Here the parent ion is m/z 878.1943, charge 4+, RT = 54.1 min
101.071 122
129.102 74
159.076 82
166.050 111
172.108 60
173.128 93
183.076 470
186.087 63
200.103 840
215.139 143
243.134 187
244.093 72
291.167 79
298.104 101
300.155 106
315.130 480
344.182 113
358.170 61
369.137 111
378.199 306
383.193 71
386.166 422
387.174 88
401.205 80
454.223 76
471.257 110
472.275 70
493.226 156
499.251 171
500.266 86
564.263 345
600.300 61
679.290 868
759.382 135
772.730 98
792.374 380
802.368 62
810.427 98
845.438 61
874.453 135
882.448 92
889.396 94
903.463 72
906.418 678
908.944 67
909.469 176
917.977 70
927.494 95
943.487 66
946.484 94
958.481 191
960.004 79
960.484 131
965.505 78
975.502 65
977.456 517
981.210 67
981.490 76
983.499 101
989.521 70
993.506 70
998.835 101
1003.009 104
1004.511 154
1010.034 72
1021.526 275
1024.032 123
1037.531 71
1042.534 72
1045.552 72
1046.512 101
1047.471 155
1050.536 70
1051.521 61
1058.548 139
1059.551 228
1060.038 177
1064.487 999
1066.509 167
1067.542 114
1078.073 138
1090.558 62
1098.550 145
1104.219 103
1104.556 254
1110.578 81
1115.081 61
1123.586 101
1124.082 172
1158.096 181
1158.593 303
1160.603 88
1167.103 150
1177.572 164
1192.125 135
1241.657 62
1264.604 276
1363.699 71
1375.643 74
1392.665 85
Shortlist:
#1 AQDAITAMRPYSDKLTELLQSLSANLDADSGSK (very high, 99%)
Chemical formula: C148H245N41O55S
Monoisotopic mass: 3508.7355 Da
Precursor error: +3.6 ppm
Intensity explained: 67%
Bonds covered: 21 of 32
Order taken from the database: A1-Q2, A7-M8, P10-D13, K14-L18, G31-K33
Peak annotations:
ion	m/z
y3	291.17
y4	378.20
y5	493.23
y6	564.26
y7	679.29
y8	792.37
y9	906.42
y10	977.46
y11	1064.49
y12	1177.57
y13	1264.60
y14	1392.67
y20^2	1045.55
y25^3	903.46
y28^3	1004.51
y31^3	1104.22
b2	200.10
b3	315.13
b4	386.17
b5	499.25
b6	600.30
b9	958.48
b18^2	1003.01
b19^2	1059.55
b20^2	1123.59
b21^2	1167.10
y1-H2O	129.10
y9-NH3	889.40
y14-NH3	1375.64
b2-NH3	183.08
b3-NH3	298.10
b4-NH3	369.14
b10-H2O	1037.53
b19-H2O^2	1050.54
b21-H2O^2	1158.10
a2	172.11
a4	358.17
a5	471.26
int SA	159.08
int AN	186.09
int IT	215.14
int QD	244.09
int DAI	300.16
int KLTE	472.28
immonium Q	101.07
y31^3 isotope	1104.56
b20^2 isotope	1124.08
b21-H2O^2 isotope	1158.59
Apparently also in the isolation window: IETGVANTGDAVDIIGMGAEKLASTITGVEM[Oxidation]FRK (4+), giving b2 243.13, b3 344.18, b4 401.21, y7 882.45, y8 983.50

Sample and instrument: Organisms in this study: Cellulophaga lytica and Pseudosulfitobacter pseudonitzschiae. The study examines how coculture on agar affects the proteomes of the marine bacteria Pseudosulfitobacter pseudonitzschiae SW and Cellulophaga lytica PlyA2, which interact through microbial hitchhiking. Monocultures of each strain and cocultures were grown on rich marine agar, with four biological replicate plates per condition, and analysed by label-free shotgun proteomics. The digesting enzyme was trypsin. Spectra were recorded on Orbitrap Exploris 480 using HCD fragmentation.